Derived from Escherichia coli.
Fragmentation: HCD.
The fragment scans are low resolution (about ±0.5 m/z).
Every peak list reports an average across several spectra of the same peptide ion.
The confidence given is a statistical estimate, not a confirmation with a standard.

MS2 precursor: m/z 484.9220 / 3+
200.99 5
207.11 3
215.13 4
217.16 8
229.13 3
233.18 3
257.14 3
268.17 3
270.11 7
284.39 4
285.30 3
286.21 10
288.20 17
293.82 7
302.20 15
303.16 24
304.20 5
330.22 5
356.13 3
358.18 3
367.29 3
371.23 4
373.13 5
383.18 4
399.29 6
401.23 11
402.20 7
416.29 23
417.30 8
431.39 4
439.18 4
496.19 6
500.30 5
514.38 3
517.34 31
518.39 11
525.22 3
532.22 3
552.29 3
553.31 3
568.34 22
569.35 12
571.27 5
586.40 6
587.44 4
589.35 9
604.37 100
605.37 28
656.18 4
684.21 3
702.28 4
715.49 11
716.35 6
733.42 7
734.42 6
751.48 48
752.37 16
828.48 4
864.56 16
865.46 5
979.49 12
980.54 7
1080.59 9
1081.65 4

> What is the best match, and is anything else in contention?
GMLATDLFSTLQR
Confidence: confident, 99%

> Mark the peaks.
286.21: y2-NH3 or b6-H2O++
302.20: b3
303.16: y2
373.13: b4
399.29: y3-NH3
416.29: y3
417.30: y3 M+1
500.30: y4-NH3
517.34: y4
518.39: y4 M+1
571.27: b6-H2O
586.40: y5-H2O
589.35: b6
604.37: y5
605.37: y5 M+1
702.28: b7
733.42: y6-H2O
751.48: y6
752.37: y6 M+1
864.56: y7
865.46: y7 M+1
979.49: y8
980.54: y8 M+1
1080.59: y9
1081.65: y9 M+1

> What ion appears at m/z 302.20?
Ion: b3. m/z: 302.20. Corresponds to the first 3 residues (GML), charge 1+.

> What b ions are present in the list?
b3, b4, b6 and b7.